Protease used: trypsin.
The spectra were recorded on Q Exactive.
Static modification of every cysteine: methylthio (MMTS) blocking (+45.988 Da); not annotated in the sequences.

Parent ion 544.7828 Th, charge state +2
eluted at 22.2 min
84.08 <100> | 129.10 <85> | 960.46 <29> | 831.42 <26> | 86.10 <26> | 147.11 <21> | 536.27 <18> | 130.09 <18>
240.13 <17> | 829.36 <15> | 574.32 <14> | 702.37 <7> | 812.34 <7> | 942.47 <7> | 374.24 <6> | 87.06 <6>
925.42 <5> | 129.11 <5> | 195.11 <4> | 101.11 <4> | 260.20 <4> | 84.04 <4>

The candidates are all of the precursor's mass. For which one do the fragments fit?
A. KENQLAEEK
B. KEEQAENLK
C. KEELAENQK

Answer: B
Matching the b and y ions to the spectrum gives 4 for A, 8 for B and 5 for C.

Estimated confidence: very strong, 99%
Assigned peaks:
mz,ion
147.11,y1+
260.20,y2+
374.24,y3+
574.32,y5+
702.37,y6+
831.42,y7+
960.46,y8+
829.36,b7+
129.10,y1-H2O+
130.09,y1-NH3+
240.13,b2-H2O+
812.34,b7-NH3+
925.42,b8-NH3+
101.11,a1+
536.27,p-NH3++
84.04,E-H2O immonium
84.08,K-NH3 immonium
86.10,L/I immonium
87.06,N immonium